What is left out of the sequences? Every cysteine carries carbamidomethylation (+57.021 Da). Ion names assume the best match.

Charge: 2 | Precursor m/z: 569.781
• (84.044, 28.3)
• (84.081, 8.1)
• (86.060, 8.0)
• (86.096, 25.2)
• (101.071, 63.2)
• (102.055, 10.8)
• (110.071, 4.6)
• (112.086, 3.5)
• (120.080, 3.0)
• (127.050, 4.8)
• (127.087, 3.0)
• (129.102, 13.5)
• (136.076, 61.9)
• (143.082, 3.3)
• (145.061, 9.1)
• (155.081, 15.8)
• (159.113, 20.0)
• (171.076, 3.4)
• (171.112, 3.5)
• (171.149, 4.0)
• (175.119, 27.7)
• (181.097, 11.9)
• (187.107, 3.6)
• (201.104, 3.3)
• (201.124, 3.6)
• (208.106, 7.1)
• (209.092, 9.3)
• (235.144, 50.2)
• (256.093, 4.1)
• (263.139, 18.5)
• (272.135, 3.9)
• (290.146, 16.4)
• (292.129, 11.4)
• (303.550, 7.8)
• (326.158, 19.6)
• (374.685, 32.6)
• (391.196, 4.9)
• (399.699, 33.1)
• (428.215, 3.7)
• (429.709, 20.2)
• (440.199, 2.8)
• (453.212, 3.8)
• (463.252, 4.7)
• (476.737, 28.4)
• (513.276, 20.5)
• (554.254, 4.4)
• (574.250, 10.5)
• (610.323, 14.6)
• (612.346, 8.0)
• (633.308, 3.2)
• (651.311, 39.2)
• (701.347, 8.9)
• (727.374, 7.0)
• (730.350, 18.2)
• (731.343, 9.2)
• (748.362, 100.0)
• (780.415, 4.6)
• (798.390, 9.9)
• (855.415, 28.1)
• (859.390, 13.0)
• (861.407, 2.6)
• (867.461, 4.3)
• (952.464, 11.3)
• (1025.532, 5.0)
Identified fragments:
- y1 +R, 175.12
- y2 +N(deam), 290.15
- y3 +Y, 453.21
- y4 +T, 554.25
- y5 +P, 651.31
- y5^2, 326.16
- y6 +P, 748.36
- y6^2, 374.69
- b2 +VY, 263.14
- b3 +Q, 391.20
- y2-H2O, 272.14
- y6-H2O, 730.35
- y7-NH3, 859.39
- y7-H2O^2, 429.71
- a2, 235.14
- int(YQ), 292.13
- int(PPTYN(deam)), 574.25
- imm Q-NH3, 84.04
- imm Q, 101.07
- imm R-NH3, 112.09
- imm Y, 136.08
Candidates:
#1 VYQPPTYN(deam)R | 98%
PTMs: deamidation on N8 | Formula: C52H75N13O16 | Backbone bonds with an ion: 7 of 8 | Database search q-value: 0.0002 | Species: Homo sapiens | Measured neutral mass: 1137.547 Da | Residues whose order the peaks leave open: V1-Y2

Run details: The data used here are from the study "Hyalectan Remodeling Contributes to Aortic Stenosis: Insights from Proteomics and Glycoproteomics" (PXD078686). organism=Homo sapiens. Experimental condition: material: aortic valve leaflet; extract: 4 M guanidine hydrochloride extract (core matrisome), deglycosylated. Digestion: trypsin. MS/MS on Q Exactive HF, fragmentation by HCD.